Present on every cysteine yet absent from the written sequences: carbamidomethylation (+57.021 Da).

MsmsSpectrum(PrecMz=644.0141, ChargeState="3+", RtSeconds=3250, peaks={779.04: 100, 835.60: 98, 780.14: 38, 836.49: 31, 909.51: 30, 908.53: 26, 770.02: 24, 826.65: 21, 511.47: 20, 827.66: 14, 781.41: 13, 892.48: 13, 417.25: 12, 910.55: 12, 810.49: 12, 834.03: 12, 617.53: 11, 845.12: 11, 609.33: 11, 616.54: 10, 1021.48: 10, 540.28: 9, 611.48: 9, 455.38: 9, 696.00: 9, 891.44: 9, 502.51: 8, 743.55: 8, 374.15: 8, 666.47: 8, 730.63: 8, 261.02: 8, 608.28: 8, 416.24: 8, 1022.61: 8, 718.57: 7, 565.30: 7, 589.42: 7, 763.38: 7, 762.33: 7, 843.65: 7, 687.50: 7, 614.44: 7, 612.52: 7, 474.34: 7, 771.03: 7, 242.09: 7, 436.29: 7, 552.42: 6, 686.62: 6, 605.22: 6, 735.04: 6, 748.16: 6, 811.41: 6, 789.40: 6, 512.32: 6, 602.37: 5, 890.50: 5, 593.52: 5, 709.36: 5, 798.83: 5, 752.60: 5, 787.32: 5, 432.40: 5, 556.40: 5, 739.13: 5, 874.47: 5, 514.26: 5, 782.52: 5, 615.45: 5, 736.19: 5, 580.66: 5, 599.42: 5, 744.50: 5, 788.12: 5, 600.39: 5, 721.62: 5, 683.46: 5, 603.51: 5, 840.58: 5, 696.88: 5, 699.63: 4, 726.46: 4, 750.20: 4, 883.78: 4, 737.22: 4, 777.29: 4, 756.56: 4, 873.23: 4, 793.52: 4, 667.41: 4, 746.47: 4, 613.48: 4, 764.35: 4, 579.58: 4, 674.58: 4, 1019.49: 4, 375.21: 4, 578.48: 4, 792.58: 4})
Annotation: {"y15-H2O^2": 779.04, "b9": 909.51, "y8": 908.53, "y9^2": 511.47, "b17^2 or b9-NH3": 892.48, "b9 isotope": 910.55, "b8": 810.49, "y16^2": 845.12, "y9": 1021.48, "b5": 540.28, "b9^2": 455.38, "y13^2": 696.00, "b9-H2O or y8-NH3": 891.44, "y14-H2O^2": 743.55, "y5": 565.30, "y7-H2O": 762.33, "b2": 242.09, "y4": 436.29, "b8 isotope": 811.41}
Candidate peptides:
  LQNAIVNGVLQNTETTSK (confident, 99%)
Modified residues: none | Precursor error: +1.9 ppm | Intensity explained: 31% | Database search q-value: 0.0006

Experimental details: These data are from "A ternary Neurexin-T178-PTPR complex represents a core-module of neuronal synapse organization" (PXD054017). The study covers Mus musculus and Rattus norvegicus. The sample: material: brain membrane fraction; treatment: affinity purification with anti-NRX1-3; method: Orbitrap Elite, CID top10. Peptides were produced with trypsin as the protease. Frag. method: CID. Fragment m/z values are accurate only to about 0.5.